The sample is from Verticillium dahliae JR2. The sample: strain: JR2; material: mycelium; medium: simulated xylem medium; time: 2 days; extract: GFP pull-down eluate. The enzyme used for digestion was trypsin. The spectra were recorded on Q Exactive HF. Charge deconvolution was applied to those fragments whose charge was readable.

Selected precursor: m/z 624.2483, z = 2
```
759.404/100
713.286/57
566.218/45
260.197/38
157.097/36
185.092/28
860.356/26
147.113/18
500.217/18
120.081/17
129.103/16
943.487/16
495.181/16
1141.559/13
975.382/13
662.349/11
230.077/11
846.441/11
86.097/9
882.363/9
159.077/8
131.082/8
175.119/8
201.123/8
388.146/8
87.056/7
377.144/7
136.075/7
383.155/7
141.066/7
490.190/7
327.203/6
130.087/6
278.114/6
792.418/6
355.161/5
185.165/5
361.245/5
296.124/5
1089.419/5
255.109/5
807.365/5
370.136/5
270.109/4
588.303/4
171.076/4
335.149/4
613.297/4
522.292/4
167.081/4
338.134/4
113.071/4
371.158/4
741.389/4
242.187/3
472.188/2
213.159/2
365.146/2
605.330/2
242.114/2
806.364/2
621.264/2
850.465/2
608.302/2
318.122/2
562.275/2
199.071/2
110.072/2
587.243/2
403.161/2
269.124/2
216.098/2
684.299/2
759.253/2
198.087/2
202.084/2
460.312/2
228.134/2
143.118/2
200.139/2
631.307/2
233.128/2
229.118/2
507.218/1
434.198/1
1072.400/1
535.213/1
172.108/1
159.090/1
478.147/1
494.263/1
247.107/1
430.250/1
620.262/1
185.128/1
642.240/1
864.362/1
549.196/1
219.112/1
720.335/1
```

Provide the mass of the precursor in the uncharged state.
From (m/z − 1.00728) × 2 we get 1246.482 Da.

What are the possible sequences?
1. GTNDFFAC(+57.02)C(+57.02)R - 99%

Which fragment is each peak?
713.286 y5, 566.218 y4, 860.356 y6, 120.081 F immonium, 495.181 y3, 975.382 y7, 159.077 b2, 131.082 a2, 175.119 y1, 388.146 b4, 87.056 N immonium, 377.144 int(NDF), 141.066 b2-H2O, 1089.419 y8, 255.109 b3-H2O, 370.136 b4-H2O, 335.149 y2, 318.122 y2-NH3, 507.218 a5, 1072.400 y8-NH3, 535.213 b5, 549.196 y4-NH3